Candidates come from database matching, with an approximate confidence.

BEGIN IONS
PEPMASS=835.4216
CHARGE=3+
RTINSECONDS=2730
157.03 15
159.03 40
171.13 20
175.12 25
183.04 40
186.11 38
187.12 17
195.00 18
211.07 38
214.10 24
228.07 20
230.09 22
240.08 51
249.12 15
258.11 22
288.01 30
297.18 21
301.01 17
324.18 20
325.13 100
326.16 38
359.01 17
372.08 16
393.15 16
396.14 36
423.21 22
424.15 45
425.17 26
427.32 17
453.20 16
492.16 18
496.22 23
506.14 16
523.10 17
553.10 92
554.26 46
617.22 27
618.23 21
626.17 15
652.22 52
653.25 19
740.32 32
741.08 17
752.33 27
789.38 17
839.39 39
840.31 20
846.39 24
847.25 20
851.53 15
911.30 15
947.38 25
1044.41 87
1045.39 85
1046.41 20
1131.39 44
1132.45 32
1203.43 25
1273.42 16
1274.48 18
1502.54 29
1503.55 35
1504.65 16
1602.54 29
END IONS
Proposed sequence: TGEKPINVVGGDAASPTGHVGHTM[+15.9949]R (prob. 99%)
PTMs: oxidation on M24; Chemical formula: C104H170N34O36S; Precursor error: +7.7 ppm; Intensity explained: 19%; Bonds covered: 11 of 24
Identified fragments:
* 159.03 = b2
* 839.39 = b8
* 740.32 = b7
* 288.01 = b3
* 617.22 = y5
* 175.12 = y1
* 496.22 = b5-NH3
* 423.21 = y3
* 840.31 = b8 13C
* 523.10 = y16^3
* 427.32 = y7^2
* 789.38 = b17-NH3^2 or b17-H2O^2
* 506.14 = y9^2
* 157.03 = y1-H2O
* 626.17 = b6

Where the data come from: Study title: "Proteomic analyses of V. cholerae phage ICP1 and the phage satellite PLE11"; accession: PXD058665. Species in the dataset: Vibrio cholerae O1 biovar El Tor str. N16961 and Vibrio phage ICP1_2006_E. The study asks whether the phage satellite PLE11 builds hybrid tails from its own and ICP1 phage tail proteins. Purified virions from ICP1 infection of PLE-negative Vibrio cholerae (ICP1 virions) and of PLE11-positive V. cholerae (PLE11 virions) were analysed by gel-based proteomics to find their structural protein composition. The sample: strain: ICP1_2006_Dha_E deltaCRISPR deltacas2-3; material: purified ICP1 virions; genotype: PLE-negative host; treatment: infection with ICP1_2006_Dha_E deltaCRISPR deltacas2-3 at MOI 2.5. Protease used: trypsin. The mass spectrometer used was Orbitrap Fusion Lumos, with HCD as the fragmentation method. The fragment scans are low resolution (about ±0.5 m/z).